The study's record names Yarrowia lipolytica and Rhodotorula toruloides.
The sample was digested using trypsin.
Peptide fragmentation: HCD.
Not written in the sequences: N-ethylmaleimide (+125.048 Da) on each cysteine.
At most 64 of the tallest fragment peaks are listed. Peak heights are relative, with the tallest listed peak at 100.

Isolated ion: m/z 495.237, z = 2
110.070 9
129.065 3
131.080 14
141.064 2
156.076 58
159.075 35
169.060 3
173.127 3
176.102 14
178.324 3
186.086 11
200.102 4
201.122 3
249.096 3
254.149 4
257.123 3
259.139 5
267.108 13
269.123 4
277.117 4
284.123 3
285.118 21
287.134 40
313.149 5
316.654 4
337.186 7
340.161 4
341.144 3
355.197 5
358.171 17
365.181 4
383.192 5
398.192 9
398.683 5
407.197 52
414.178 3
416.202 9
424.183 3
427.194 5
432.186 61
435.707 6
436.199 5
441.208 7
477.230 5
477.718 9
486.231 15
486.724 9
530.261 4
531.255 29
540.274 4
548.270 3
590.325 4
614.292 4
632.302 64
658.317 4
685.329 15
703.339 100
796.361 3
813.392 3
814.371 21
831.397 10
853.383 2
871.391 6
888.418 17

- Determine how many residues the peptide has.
  Peptide length = 9 residues.

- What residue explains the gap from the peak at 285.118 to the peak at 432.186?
  The two peaks differ by 147.068; this matches phenylalanine (F), residue mass 147.068.

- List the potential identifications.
  TGQATVFEH [very strong, 99%]

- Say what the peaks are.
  [(156.076, "y1"), (285.118, "y2"), (432.186, "y3"), (531.255, "y4"), (632.302, "y5"), (316.654, "y5^2"), (703.339, "y6"), (831.397, "y7"), (416.202, "y7^2"), (888.418, "y8"), (159.075, "b2"), (287.134, "b3"), (358.171, "b4"), (267.108, "y2-18"), (414.178, "y3-18"), (257.123, "y4-18^2"), (614.292, "y5-18"), (685.329, "y6-18"), (813.392, "y7-18"), (814.371, "y7-17"), (407.197, "y7-18^2"), (871.391, "y8-17"), (435.707, "y8-18^2"), (436.199, "y8-17^2"), (141.064, "b2-18"), (269.123, "b3-18"), (340.161, "b4-18"), (341.144, "b4-17"), (441.208, "b5-18"), (540.274, "b6-18"), (131.080, "a2"), (259.139, "a3"), (486.231, "parent-18^2"), (486.724, "parent-17^2"), (173.127, "int TV-28"), (186.086, "int GQ"), (200.102, "int QA"), (201.122, "int TV"), (277.117, "int FE"), (477.230, "int TVFE"), (110.070, "immonium H")]

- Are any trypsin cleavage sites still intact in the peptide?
  No.

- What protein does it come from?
  BY PROTMAP: gi|472582581|gb|EMS20259.1| pentatricopeptide repeat protein [Rhodosporidium toruloides NP11] (FGENESH: predicted gene_5.372, A0A0K3CIC4, Rhodotorula toruloides), residues 425 to 433; it is shared, with other genes numbering 1.

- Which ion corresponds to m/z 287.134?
  Identity of m/z 287.134: b3 - the first 3 residues (TGQ), charge 1+.

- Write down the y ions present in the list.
  y1, y2, y3, y4, y5, y6, y7 and y8.